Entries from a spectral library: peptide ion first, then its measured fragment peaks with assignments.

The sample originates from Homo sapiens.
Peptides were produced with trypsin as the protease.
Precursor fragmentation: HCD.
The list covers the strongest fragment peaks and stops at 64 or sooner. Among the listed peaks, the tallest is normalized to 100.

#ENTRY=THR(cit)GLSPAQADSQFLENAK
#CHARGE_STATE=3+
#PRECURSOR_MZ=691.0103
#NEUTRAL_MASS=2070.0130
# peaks
* [101.071,10%] <immonium Q>
* [102.055,5%] <immonium E>
* [110.071,7%] <immonium H>
* [120.081,10%] <immonium F>
* [129.102,20%] <y(1)-H2O>
* [130.065,9%]
* [130.086,11%] <y(1)-NH3>
* [131.081,36%]
* [132.080,5%]
* [136.076,16%]
* [147.112,18%] <y(1)>
* [159.076,21%]
* [159.092,81%]
* [169.097,6%]
* [187.087,7%]
* [201.123,16%] <y(2)-NH3>
* [215.138,9%]
* [229.118,9%]
* [239.113,5%] <b(2)>
* [243.133,6%]
* [248.160,5%]
* [297.155,7%]
* [315.202,10%]
* [330.164,9%]
* [332.191,7%] <y(3)>
* [345.155,7%]
* [461.236,9%] <y(4)>
* [574.317,9%] <y(5)>
* [626.329,6%]
* [632.000,10%]
* [632.332,20%]
* [635.326,9%] <b(6)-H2O>
* [636.309,5%] <b(6)-NH3>
* [637.674,6%]
* [638.007,16%]
* [648.272,5%]
* [653.336,11%] <b(6)>
* [661.683,5%]
* [700.327,4%]
* [721.385,12%] <y(6)>
* [775.943,6%]
* [776.441,8%]
* [795.352,5%]
* [798.922,9%]
* [799.423,12%]
* [819.449,22%]
* [819.951,32%]
* [821.424,9%] <b(8)>
* [832.414,4%] <y(7)-NH3>
* [854.459,11%]
* [862.967,49%]
* [863.468,100%]
* [878.405,6%]
* [891.949,5%]
* [892.463,7%]
* [910.374,11%]
* [936.479,8%] <y(8)>
* [947.503,6%]
* [956.005,20%]
* [956.507,63%]
* [1039.418,8%]
* [1051.494,10%] <y(9)>
* [1122.533,7%] <y(10)>
* [1152.504,8%]
Assignment confidence: 85%